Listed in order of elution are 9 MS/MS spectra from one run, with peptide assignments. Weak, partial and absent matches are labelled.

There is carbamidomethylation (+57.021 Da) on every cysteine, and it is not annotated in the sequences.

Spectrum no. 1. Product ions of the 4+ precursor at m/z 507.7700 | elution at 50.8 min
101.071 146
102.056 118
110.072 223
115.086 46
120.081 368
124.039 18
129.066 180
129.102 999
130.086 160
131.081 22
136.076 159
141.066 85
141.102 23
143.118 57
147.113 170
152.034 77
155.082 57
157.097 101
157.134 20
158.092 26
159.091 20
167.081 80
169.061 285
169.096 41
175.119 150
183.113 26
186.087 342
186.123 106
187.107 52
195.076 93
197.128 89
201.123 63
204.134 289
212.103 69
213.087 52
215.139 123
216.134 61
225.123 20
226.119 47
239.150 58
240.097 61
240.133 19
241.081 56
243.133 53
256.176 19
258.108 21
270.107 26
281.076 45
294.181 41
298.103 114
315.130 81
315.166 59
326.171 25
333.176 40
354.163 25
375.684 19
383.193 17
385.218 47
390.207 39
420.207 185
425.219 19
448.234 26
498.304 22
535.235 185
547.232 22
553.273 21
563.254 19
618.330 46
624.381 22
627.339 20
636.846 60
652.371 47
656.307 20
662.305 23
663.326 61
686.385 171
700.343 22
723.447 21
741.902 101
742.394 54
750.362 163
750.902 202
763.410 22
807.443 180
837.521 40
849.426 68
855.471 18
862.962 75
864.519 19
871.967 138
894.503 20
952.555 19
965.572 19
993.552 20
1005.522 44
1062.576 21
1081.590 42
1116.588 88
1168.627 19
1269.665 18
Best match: VGQ[Deamidated]EIEVRPGIVSKDSEGK
ID confidence: 0.85
Could also be: VGQEIEVRPGIVSKDSEGK with an M+1 precursor [0.10]
Peak assignments (first sequence):
| m/z | ion |
|---|---|
| 102.056 | E immonium |
| 129.102 | a2 |
| 130.086 | y1-NH3 |
| 147.113 | y1 |
| 155.082 | int PG |
| 157.097 | b2 |
| 186.123 | y2-H2O |
| 187.107 | y2-NH3 |
| 204.134 | y2 |
| 215.139 | int EI-CO |
| 216.134 | int SK |
| 225.123 | int EI-H2O |
| 243.133 | int EI |
| 256.176 | int VR |
| 315.166 | y3-H2O |
| 333.176 | y3 |
| 375.684 | y7++ |
| 385.218 | int EVR |
| 420.207 | y4 |
| 425.219 | y8++ |
| 448.234 | b8-NH3++ |
| 498.304 | int IEVR |
| 535.235 | y5 |
| 636.846 | y12++ |
| 663.326 | y6 |
| 686.385 | y13++ |
| 741.902 | y14-H2O++ |
| 742.394 | y14-NH3++ |
| 750.362 | y7 |
| 750.902 | y14++ |
| 807.443 | y15++ |
| 849.426 | y8 |
| 862.962 | y16-H2O++ |
| 871.967 | y16++ |
| 1116.588 | y11 |

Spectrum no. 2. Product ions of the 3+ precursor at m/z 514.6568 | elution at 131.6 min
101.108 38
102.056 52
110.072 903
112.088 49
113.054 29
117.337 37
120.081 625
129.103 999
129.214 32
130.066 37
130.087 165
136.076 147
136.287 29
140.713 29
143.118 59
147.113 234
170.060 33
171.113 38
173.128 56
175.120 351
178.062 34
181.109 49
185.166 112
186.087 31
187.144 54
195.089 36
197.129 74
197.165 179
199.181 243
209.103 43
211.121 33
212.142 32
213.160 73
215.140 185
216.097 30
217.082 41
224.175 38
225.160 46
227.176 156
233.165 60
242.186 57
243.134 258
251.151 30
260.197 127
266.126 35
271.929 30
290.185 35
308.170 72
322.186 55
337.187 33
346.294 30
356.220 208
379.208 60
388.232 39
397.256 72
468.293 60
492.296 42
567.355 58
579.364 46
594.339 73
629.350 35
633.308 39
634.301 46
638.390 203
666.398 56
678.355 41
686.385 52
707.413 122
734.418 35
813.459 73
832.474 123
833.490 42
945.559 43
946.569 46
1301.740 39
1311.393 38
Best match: KLLELIGHAVAHLK
ID confidence: 0.99
Peak assignments:
| m/z | ion |
|---|---|
| 101.108 | a1 |
| 102.056 | E immonium |
| 110.072 | H immonium |
| 129.103 | y1-H2O |
| 130.087 | y1-NH3 |
| 147.113 | y1 |
| 224.175 | b2-H2O |
| 225.160 | b2-NH3 |
| 242.186 | b2 |
| 260.197 | y2 |
| 266.126 | int GHA |
| 308.170 | int IGH |
| 322.186 | int AHL |
| 356.220 | int LLE |
| 379.208 | int IGHA |
| 388.232 | y7++ |
| 397.256 | y3 |
| 468.293 | y4 |
| 567.355 | y5 |
| 594.339 | y11++ |
| 638.390 | y6 |
| 832.474 | y8 |
| 945.559 | y9 |
| 946.569 | y9 M+1 |

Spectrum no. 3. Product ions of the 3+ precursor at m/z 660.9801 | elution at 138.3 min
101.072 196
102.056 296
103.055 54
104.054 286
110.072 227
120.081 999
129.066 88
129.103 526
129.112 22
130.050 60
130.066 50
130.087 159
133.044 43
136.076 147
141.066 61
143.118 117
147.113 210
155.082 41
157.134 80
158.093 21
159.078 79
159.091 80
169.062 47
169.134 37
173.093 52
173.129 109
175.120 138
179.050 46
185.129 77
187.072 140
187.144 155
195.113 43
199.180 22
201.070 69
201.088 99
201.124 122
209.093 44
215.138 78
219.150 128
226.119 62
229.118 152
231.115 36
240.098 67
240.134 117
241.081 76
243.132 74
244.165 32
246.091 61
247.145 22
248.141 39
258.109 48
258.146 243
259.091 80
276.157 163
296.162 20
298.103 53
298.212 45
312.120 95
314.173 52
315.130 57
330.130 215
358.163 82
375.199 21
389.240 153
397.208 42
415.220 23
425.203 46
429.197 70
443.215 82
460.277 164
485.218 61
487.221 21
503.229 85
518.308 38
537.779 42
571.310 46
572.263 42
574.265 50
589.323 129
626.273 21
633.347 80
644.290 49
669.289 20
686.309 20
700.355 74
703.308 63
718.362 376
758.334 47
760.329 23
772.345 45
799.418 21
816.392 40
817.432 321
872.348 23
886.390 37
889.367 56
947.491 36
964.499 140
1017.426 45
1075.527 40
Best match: MNKEAEGEQFVEEALEK
ID confidence: 0.99
Peak assignments:
| m/z | ion |
|---|---|
| 101.072 | Q immonium |
| 102.056 | E immonium |
| 104.054 | M immonium |
| 120.081 | F immonium |
| 129.103 | y1-H2O |
| 130.066 | y2-NH3++ |
| 130.087 | y1-NH3 |
| 147.113 | y1 |
| 157.134 | int AL-CO |
| 159.078 | int EG-CO |
| 169.062 | int EG-H2O |
| 173.093 | int EA-CO |
| 185.129 | int AL |
| 187.072 | int EG |
| 201.088 | int EA |
| 201.124 | int VE-CO |
| 215.138 | int LE-CO |
| 219.150 | int FV-CO |
| 229.118 | int VE |
| 240.098 | int EQ-H2O |
| 241.081 | int EE-H2O |
| 243.132 | int LE |
| 246.091 | b2 |
| 247.145 | int FV |
| 258.109 | int EQ |
| 258.146 | y2-H2O |
| 259.091 | int EE |
| 276.157 | y2 |
| 296.162 | int EAL-H2O |
| 312.120 | int EAE-H2O |
| 314.173 | int EAL |
| 315.130 | int GEQ |
| 330.130 | int EAE |
| 358.163 | int VEE |
| 389.240 | y3 |
| 429.197 | int VEEA |
| 443.215 | int EEAL |
| 460.277 | y4 |
| 485.218 | b4-H2O |
| 503.229 | b4 |
| 537.779 | y9-H2O++ |
| 571.310 | y5-H2O |
| 574.265 | b5 |
| 589.323 | y5 |
| 700.355 | y6-H2O |
| 703.308 | b6 |
| 718.362 | y6 |
| 760.329 | b7 |
| 799.418 | y7-H2O |
| 817.432 | y7 |
| 872.348 | b8-NH3 |
| 889.367 | b8 |
| 964.499 | y8 |
| 1017.426 | b9 |
| 1075.527 | y9-NH3 |

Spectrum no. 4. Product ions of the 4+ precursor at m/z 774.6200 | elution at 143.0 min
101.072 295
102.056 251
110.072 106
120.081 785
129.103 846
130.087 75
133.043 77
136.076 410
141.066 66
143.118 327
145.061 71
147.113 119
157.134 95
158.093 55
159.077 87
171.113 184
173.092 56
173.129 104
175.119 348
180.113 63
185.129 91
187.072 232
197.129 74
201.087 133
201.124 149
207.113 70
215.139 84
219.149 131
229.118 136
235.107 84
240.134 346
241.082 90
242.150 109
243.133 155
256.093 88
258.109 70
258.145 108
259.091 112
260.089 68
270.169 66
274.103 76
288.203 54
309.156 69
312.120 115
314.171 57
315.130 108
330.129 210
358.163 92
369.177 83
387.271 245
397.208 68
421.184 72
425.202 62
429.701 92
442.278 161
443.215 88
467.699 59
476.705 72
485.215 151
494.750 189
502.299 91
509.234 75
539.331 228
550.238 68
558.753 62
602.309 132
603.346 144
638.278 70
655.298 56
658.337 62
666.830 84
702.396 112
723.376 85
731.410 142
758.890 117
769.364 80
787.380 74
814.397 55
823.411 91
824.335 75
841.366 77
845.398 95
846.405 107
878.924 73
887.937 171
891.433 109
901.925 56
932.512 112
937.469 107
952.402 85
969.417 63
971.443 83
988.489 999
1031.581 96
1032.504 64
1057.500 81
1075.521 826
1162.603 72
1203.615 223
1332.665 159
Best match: [Acetyl]-M[Oxidation]NKEAEGEQFVEEALEKSPCQTDVLR
ID confidence: 0.90
Peak assignments:
| m/z | ion |
|---|---|
| 101.072 | Q immonium |
| 102.056 | E immonium |
| 120.081 | F immonium |
| 133.043 | C(cam) immonium |
| 158.093 | y1-NH3 |
| 175.119 | y1 |
| 258.109 | int AEG |
| 288.203 | y2 |
| 312.120 | int EAE-H2O |
| 314.171 | int EAL |
| 315.130 | int GEQ |
| 330.129 | int EAE |
| 358.163 | int VEE |
| 387.271 | y3 |
| 443.215 | int EEAL |
| 494.750 | y8++ |
| 502.299 | y4 |
| 602.309 | y10++ |
| 603.346 | y5 |
| 666.830 | y11++ |
| 723.376 | y12++ |
| 731.410 | y6 |
| 758.890 | y13++ |
| 823.411 | y14++ |
| 878.924 | y15-H2O++ |
| 887.937 | y15++ |
| 891.433 | y7 |
| 937.469 | y16++ |
| 988.489 | y8 |
| 1057.500 | y9-H2O |
| 1075.521 | y9 |
| 1203.615 | y10 |
| 1332.665 | y11 |

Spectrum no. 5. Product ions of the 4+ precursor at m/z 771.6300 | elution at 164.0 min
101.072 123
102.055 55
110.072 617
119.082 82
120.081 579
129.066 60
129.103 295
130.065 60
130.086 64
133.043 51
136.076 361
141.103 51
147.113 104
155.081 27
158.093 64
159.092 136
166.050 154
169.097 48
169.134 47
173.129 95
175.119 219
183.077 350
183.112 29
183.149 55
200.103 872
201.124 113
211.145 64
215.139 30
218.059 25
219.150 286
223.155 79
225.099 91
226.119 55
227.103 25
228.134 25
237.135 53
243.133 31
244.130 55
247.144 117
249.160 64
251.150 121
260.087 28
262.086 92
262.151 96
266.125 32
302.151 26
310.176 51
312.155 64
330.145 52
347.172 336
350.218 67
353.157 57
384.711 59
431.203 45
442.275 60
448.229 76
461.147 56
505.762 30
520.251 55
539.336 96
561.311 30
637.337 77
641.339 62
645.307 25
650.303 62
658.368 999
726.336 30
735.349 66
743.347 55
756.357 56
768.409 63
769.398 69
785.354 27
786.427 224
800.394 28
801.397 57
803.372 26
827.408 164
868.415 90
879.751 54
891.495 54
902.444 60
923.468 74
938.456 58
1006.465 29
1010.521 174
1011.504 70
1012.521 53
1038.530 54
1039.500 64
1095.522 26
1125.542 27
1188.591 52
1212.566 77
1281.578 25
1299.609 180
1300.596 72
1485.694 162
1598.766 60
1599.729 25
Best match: AQFVTCGQDKLVHLWSSDSHQPLWSR with an M+1 precursor
ID confidence: 0.90
Peak assignments:
| m/z | ion |
|---|---|
| 101.072 | Q immonium |
| 110.072 | H immonium |
| 120.081 | F immonium |
| 133.043 | C(cam) immonium |
| 158.093 | y1-NH3 |
| 159.092 | W immonium |
| 173.129 | int VT-CO |
| 175.119 | y1 |
| 183.077 | b2-NH3 |
| 183.112 | int VT-H2O |
| 183.149 | int PL-CO |
| 200.103 | b2 |
| 201.124 | int VT |
| 211.145 | int PL |
| 218.059 | int CG |
| 219.150 | int FV-CO |
| 223.155 | int HL-CO |
| 225.099 | int SH |
| 226.119 | int QP |
| 237.135 | int VH |
| 244.130 | int DK |
| 247.144 | int FV |
| 251.150 | int HL |
| 262.086 | int TC |
| 262.151 | y2 |
| 266.125 | int HQ |
| 330.145 | b3-NH3 |
| 347.172 | b3 |
| 350.218 | int LVH |
| 353.157 | int SHQ |
| 384.711 | y6-H2O++ |
| 431.203 | y3-NH3 |
| 448.229 | y3 |
| 461.147 | int CGQD |
| 505.762 | y8++ |
| 561.311 | y4 |
| 641.339 | y5-NH3 |
| 650.303 | y11++ |
| 658.368 | y5 |
| 743.347 | y12++ |
| 768.409 | y6-H2O |
| 769.398 | y6-NH3 |
| 786.427 | y6 |
| 868.415 | y14++ |
| 879.751 | y22+++ |
| 1010.521 | y8 |
| 1038.530 | y17++ |
| 1125.542 | y9 |
| 1188.591 | y20++ |
| 1212.566 | y10 |
| 1281.578 | y11-H2O |
| 1299.609 | y11 |
| 1485.694 | y12 |
| 1598.766 | y13 |

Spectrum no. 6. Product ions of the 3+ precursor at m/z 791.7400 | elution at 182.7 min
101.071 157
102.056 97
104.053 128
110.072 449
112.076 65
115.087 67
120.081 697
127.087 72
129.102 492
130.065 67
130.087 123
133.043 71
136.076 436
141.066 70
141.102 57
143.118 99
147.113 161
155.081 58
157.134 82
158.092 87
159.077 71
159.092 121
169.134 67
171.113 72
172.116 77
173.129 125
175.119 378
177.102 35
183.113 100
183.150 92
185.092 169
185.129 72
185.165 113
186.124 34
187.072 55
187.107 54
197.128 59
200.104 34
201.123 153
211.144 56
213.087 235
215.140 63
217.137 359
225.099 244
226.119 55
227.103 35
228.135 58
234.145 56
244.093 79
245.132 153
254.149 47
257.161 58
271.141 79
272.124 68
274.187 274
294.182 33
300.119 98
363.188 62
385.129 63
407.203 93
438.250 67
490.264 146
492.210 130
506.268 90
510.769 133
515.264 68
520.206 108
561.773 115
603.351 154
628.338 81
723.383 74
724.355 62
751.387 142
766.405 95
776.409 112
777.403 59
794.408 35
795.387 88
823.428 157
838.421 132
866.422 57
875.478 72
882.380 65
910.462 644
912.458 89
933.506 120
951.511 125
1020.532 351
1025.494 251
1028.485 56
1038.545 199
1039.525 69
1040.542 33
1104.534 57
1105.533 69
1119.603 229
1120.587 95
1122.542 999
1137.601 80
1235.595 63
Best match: MLAQAVHSLSVIPDSGYISEVR with an M+1 precursor
ID confidence: 0.90
Peak assignments:
| m/z | ion |
|---|---|
| 101.071 | Q immonium |
| 102.056 | E immonium |
| 104.053 | M immonium |
| 110.072 | H immonium |
| 136.076 | Y immonium |
| 143.118 | int AV-CO |
| 157.134 | int LA-CO |
| 158.092 | y1-NH3 |
| 171.113 | int AV |
| 173.129 | int SL-CO |
| 175.119 | y1 |
| 183.113 | int SL-H2O |
| 183.150 | int IP-CO |
| 185.092 | int PD-CO |
| 185.129 | int LA |
| 187.107 | int SV |
| 200.104 | int AQ |
| 201.123 | int SL |
| 211.144 | int IP |
| 213.087 | int PD |
| 217.137 | a2 |
| 225.099 | int HS |
| 245.132 | b2 |
| 257.161 | y2-NH3 |
| 271.141 | int AQA |
| 274.187 | y2 |
| 300.119 | int PDS |
| 490.264 | y4 |
| 510.769 | b10-H2O++ |
| 515.264 | b5 |
| 520.206 | int PDSGY |
| 561.773 | y10++ |
| 603.351 | y5 |
| 723.383 | b14-NH3++ |
| 751.387 | b7 |
| 766.405 | y6 |
| 795.387 | b16-NH3++ |
| 823.428 | y7 |
| 838.421 | b8 |
| 910.462 | y8 |
| 933.506 | b9-H2O |
| 951.511 | b9 |
| 1020.532 | b10-H2O |
| 1025.494 | y9 |
| 1038.545 | b10 |
| 1104.534 | y10-H2O |
| 1105.533 | y10-NH3 |
| 1119.603 | b11-H2O |
| 1120.587 | b11-NH3 |
| 1122.542 | y10 |
| 1137.601 | b11 |

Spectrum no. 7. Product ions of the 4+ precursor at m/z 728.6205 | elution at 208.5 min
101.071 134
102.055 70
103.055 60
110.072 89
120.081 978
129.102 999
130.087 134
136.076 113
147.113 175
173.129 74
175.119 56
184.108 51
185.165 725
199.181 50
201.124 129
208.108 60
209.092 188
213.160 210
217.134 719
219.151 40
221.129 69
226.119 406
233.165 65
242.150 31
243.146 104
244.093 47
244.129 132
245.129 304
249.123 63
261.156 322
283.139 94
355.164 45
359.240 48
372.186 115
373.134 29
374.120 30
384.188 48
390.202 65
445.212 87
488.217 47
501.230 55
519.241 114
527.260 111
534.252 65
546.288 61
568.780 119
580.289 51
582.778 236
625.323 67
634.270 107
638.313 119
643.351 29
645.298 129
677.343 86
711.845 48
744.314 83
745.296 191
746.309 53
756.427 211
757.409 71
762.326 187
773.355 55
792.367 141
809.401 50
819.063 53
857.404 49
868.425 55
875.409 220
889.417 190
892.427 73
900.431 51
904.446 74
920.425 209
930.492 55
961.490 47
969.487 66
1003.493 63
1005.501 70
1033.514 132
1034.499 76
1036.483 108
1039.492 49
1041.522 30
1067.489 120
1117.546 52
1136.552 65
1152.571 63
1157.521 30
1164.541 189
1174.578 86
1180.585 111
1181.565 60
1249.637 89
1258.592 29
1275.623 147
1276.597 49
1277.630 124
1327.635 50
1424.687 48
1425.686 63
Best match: VLPFFERPDFQLFTGNKIQDEENK
ID confidence: 0.99
Peak assignments:
| m/z | ion |
|---|---|
| 101.071 | Q immonium |
| 102.055 | E immonium |
| 120.081 | F immonium |
| 129.102 | y1-H2O |
| 130.087 | y1-NH3 |
| 147.113 | y1 |
| 185.165 | a2 |
| 213.160 | b2 |
| 243.146 | y2-H2O |
| 244.129 | y2-NH3 |
| 261.156 | y2 |
| 372.186 | y3-H2O |
| 373.134 | int QDE |
| 374.120 | int DEE |
| 390.202 | y3 |
| 488.217 | int PDFQ |
| 501.230 | y4-H2O |
| 519.241 | y4 |
| 580.289 | int FFER |
| 634.270 | y5 |
| 638.313 | y11++ |
| 677.343 | int PFFER |
| 711.845 | y12++ |
| 744.314 | y6-H2O |
| 745.296 | y6-NH3 |
| 762.326 | y6 |
| 819.063 | y20+++ |
| 857.404 | y7-H2O |
| 875.409 | y7 |
| 900.431 | y22+++ |
| 1003.493 | y8 |
| 1117.546 | y9 |
| 1174.578 | y10 |
| 1258.592 | y11-NH3 |
| 1275.623 | y11 |

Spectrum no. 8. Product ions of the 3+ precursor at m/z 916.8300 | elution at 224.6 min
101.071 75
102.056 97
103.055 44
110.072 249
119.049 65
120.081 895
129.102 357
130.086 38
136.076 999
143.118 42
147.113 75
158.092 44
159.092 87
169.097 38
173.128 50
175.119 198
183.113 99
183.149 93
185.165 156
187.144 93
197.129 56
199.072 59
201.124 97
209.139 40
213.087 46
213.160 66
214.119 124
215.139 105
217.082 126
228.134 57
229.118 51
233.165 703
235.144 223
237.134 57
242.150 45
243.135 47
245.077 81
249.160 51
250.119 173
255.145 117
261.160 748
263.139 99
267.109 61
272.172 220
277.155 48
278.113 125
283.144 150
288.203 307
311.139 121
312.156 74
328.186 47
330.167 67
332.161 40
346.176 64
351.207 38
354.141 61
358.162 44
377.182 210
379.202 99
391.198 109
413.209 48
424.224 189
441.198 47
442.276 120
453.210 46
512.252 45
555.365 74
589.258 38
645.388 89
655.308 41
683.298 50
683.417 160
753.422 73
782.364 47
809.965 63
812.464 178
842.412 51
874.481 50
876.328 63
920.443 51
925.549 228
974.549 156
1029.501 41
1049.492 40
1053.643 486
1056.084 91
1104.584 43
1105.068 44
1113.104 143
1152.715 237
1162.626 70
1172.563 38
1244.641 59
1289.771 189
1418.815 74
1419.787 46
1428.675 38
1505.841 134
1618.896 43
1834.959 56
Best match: IFYVNYLSELSEHVKLEQLGIPR with an M+1 precursor
ID confidence: 0.90
Peak assignments:
| m/z | ion |
|---|---|
| 101.071 | Q immonium |
| 102.056 | E immonium |
| 110.072 | H immonium |
| 120.081 | F immonium |
| 136.076 | Y immonium |
| 158.092 | y1-NH3 |
| 173.128 | int LS-CO |
| 175.119 | y1 |
| 183.113 | int LS-H2O |
| 199.072 | int SE-H2O |
| 201.124 | int LS |
| 209.139 | int HV-CO |
| 214.119 | int VN |
| 215.139 | int EL-CO |
| 217.082 | int SE |
| 233.165 | a2 |
| 235.144 | int YV-CO |
| 237.134 | int HV |
| 242.150 | int QL |
| 243.135 | int EL |
| 249.160 | int YL-CO |
| 250.119 | int NY-CO |
| 255.145 | y2-NH3 |
| 261.160 | b2 |
| 263.139 | int YV |
| 267.109 | int EH |
| 272.172 | y2 |
| 277.155 | int YL |
| 278.113 | int NY |
| 283.144 | int FY-CO |
| 311.139 | int FY |
| 312.156 | int LSE-H2O |
| 330.167 | int LSE |
| 354.141 | int SEH |
| 377.182 | int YVN |
| 391.198 | int NYL |
| 424.224 | b3 |
| 442.276 | y4 |
| 453.210 | int SEHV |
| 555.365 | y5 |
| 645.388 | y11++ |
| 683.417 | y6 |
| 753.422 | y13++ |
| 809.965 | y14++ |
| 812.464 | y7 |
| 874.481 | y15++ |
| 925.549 | y8 |
| 974.549 | y17++ |
| 1053.643 | y9 |
| 1056.084 | y18++ |
| 1104.584 | y19-NH3++ |
| 1113.104 | y19++ |
| 1152.715 | y10 |
| 1162.626 | y20++ |
| 1289.771 | y11 |
| 1418.815 | y12 |
| 1505.841 | y13 |

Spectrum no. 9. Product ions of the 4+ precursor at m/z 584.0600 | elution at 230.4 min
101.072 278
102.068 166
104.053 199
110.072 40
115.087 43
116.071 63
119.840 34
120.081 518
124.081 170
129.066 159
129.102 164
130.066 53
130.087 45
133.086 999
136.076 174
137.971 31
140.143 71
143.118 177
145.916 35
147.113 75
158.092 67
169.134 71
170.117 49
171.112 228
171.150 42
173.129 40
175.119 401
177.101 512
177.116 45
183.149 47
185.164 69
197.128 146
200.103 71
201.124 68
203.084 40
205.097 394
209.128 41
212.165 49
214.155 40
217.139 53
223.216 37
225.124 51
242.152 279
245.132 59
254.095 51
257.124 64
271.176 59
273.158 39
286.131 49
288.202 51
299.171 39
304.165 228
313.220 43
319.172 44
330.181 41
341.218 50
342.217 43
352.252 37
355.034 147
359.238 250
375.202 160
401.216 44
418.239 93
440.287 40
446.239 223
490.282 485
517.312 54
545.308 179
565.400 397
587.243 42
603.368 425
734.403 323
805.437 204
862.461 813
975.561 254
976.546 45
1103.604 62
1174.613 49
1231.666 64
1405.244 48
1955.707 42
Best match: GFVAAVVN[Deamidated]GSAQGAQIGAMLMAIR
ID confidence: 0.80
Could also be: GFVAAVVNGSAQGAQIGAMLMAIR with an M+1 precursor [0.10]; GFVAAVVNGSAQ[Deamidated]GAQIGAMLMAIR [0.10]
Peak assignments (first sequence):
| m/z | ion |
|---|---|
| 101.072 | Q immonium |
| 104.053 | M immonium |
| 120.081 | F immonium |
| 129.066 | int GA |
| 143.118 | int VA-CO |
| 158.092 | y1-NH3 |
| 171.112 | int VA |
| 175.119 | y1 |
| 177.101 | a2 |
| 200.103 | int AQ |
| 203.084 | int AM |
| 205.097 | b2 |
| 214.155 | int QI-CO |
| 217.139 | int ML-CO |
| 242.152 | int QI |
| 245.132 | int ML |
| 257.124 | int AQG |
| 271.176 | y2-NH3 |
| 288.202 | y2 |
| 299.171 | int QIG |
| 304.165 | b3 |
| 341.218 | int VAAV |
| 342.217 | y3-NH3 |
| 359.238 | y3 |
| 375.202 | b4 |
| 446.239 | b5 |
| 490.282 | y4 |
| 517.312 | a6 |
| 545.308 | b6 |
| 603.368 | y5 |
| 734.403 | y6 |
| 805.437 | y7 |
| 862.461 | y8 |
| 1103.604 | y10 |
| 1231.666 | y12 |

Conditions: Biological source: Homo sapiens. Recorded for this sample: material: peripheral blood mononuclear cells; treatment: inflammatory stimulation; extract: cytoplasmic protein fraction; method: Q Exactive, shotgun LC-MS/MS. Proteolysis: trypsin. Fragmentation technique: HCD.